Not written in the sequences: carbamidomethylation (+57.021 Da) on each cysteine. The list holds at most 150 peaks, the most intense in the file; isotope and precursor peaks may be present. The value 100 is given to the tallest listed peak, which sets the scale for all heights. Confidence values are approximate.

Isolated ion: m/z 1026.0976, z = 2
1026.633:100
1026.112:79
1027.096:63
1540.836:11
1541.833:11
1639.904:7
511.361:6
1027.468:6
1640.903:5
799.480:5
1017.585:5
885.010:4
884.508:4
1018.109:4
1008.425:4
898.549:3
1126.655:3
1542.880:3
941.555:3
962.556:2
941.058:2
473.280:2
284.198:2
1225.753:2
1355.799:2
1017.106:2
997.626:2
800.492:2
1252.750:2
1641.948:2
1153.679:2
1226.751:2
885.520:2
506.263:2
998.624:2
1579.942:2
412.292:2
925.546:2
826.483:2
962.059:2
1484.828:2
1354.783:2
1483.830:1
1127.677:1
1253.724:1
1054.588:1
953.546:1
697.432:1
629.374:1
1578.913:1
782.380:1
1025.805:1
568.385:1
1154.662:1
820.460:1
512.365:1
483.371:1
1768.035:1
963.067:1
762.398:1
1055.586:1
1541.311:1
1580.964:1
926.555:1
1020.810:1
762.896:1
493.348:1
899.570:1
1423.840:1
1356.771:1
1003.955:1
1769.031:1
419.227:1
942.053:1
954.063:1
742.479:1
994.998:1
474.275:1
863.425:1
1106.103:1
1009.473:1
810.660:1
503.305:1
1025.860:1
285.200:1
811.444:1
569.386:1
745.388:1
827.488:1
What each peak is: 473.28 -> y4, 629.37 -> y5 +R, 799.48 -> y7 +GL, 898.55 -> y8 +V, 997.63 -> y9 +V, 1126.66 -> y10 +E, 1225.75 -> y11 +V, 1354.78 -> y12 +E, 1483.83 -> y13 +E, 1540.84 -> y14 +G, 1639.90 -> y15 +V, 820.46 -> y15^2, 1768.04 -> y16 +K, 884.51 -> y16^2, 941.06 -> y17^2 +I, 284.20 -> b3 +GII, 412.29 -> b4 +K, 511.36 -> b5 +V, 568.39 -> b6 +G, 697.43 -> b7 +E, 826.48 -> b8 +E, 925.55 -> b9 +V, 1054.59 -> b10 +E, 1578.91 -> b15, 762.40 -> y14-NH3^2, 811.44 -> y15-H2O^2, 493.35 -> b5-H2O, 483.37 -> a5, 1017.11 -> p-H2O^2, 1017.59 -> p-NH3^2, 285.20 -> b3 isotope, 512.37 -> b5 isotope, 569.39 -> b6 isotope, 762.90 -> y14-NH3^2 isotope, 827.49 -> b8 isotope, 885.01 -> y16^2 isotope, 926.56 -> b9 isotope, 941.56 -> y17^2 isotope, 942.05 -> y17^2 2nd isotope, 998.62 -> y9 isotope, 1055.59 -> b10 isotope, 1226.75 -> y11 isotope, 1484.83 -> y13 isotope, 1541.83 -> y14 isotope, 1640.90 -> y15 isotope, 1769.03 -> y16 isotope
Potential peptides:
  GIIKVGEEVEVVGLRPTQK - 99%
Formula: C91H159N25O28 | Precursor mass error: +1.0 ppm | Cleavages seen: 13 of 18 | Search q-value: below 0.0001

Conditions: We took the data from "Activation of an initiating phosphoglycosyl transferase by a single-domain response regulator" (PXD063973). This sample is of Myxococcus xanthus DK 1622 origin. Conditions of this sample: strain: DK1622 background; material: cells. Digestion was done with trypsin. Run on Orbitrap Exploris 480, fragmented with HCD.